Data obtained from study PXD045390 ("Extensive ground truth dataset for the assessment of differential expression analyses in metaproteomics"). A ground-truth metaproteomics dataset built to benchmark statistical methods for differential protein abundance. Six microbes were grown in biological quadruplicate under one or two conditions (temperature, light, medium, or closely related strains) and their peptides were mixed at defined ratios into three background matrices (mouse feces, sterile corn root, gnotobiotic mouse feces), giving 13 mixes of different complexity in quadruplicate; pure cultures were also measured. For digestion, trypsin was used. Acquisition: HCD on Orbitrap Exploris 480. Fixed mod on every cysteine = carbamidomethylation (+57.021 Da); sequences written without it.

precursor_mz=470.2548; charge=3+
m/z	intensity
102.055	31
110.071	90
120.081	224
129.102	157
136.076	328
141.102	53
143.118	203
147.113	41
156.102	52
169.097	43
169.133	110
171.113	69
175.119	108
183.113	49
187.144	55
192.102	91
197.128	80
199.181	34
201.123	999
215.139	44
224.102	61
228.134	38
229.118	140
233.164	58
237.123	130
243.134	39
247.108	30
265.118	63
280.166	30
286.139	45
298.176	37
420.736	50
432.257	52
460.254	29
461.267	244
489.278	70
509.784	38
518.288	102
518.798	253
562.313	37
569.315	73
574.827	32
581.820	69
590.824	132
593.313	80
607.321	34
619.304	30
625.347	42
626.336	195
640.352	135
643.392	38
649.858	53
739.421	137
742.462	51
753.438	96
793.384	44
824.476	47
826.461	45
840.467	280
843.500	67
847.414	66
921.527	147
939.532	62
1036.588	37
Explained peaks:
mz,ion
175.119,y1 +R
489.278,y4 +NSI
626.336,y5 +H
739.421,y6 +L
840.467,y7 +T
420.736,y7^2
939.532,y8 +V
1036.588,y9 +P
518.798,y9^2
562.313,y10^2 +S
590.824,y11^2 +G
229.118,b2 +DI
286.139,b3 +G
921.527,y8-18
461.267,y8-18^2
581.820,y11-18^2
201.123,a2
143.118,IG-28 internal
169.133,PV-28 internal
171.113,IG internal
187.144,TL-28 internal
197.128,PV internal
215.139,TL internal
280.166,PVT-18 internal
298.176,PVT internal
110.071,imm H
Peptide call: DIGSPVTLHNSIR [tentative, 50%]; else DIGSPVTLHNSLR [tentative, 50%]